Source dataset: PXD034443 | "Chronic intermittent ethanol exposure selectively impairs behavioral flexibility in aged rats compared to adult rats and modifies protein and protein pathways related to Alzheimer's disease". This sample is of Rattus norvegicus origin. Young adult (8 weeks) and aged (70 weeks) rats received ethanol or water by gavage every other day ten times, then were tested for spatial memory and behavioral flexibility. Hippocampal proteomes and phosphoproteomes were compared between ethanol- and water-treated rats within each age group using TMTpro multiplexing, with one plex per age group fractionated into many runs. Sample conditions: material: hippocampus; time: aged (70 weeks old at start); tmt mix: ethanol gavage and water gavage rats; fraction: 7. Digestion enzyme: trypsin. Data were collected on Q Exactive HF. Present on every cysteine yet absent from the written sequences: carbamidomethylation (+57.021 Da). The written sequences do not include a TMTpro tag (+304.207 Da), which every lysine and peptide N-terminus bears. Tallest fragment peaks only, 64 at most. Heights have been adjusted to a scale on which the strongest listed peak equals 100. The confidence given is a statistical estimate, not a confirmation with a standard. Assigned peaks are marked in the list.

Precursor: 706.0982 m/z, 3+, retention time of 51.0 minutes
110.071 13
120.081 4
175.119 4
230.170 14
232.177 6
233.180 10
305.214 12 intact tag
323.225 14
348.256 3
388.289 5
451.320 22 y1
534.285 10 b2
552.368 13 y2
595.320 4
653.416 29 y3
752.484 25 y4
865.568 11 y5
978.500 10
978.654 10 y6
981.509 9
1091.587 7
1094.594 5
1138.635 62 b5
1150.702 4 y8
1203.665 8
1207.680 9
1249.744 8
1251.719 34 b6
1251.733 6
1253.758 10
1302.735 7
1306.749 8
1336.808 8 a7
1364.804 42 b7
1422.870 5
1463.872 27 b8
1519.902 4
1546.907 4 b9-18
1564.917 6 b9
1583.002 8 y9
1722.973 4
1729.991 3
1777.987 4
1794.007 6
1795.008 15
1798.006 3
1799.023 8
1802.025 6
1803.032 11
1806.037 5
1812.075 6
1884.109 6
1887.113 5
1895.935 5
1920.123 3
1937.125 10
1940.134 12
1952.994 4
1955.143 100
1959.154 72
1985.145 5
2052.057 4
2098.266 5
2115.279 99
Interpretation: NDKGDIIVTTK
How sure: near certain
Theoretical neutral mass: 2115.2721 Da | Bond coverage: 8 of 10 | Organism: Rattus norvegicus | Observed mass: 2115.273 Da | Residues whose order the peaks leave open: N1-D2, G4-D5